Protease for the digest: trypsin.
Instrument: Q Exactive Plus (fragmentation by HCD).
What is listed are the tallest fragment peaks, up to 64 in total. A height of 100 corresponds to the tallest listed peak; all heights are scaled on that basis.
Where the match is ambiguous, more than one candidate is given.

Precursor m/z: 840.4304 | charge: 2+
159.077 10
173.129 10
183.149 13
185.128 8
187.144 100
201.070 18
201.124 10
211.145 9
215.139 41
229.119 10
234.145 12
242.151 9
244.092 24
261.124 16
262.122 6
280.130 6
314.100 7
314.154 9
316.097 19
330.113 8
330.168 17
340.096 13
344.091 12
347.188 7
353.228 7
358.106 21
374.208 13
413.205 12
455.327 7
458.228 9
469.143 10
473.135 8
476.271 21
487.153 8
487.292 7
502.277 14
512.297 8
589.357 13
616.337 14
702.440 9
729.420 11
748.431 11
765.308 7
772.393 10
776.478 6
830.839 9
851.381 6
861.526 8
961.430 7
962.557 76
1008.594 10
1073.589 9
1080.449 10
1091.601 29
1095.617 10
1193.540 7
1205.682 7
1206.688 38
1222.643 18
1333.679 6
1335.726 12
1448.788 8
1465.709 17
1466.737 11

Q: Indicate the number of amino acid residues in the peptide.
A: The peptide has 14 residues.

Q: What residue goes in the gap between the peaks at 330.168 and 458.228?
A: Gap of 128.060 observed, consistent with residue mass 128.059 for glutamine (Q).

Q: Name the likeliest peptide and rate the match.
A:
1) TLDQMEPYLIELSK [almost certain]

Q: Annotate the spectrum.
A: 234.145 -> y2 +SK | 476.271 -> y4 +EL | 589.357 -> y5 +I | 702.440 -> y6 +L | 962.557 -> y8 +PY | 1091.601 -> y9 +E | 1222.643 -> y10 +M | 215.139 -> b2 +TL | 330.168 -> b3 +D | 458.228 -> b4 +Q | 1073.589 -> y9-H2O | 1333.679 -> y11-NH3 | 187.144 -> a2 | 173.129 -> LS-CO internal | 201.124 -> LS internal | 229.119 -> LD internal | 244.092 -> DQ internal | 261.124 -> PY internal | 374.208 -> PYL internal | 487.292 -> PYLI internal | 616.337 -> PYLIE internal | 729.420 -> PYLIEL internal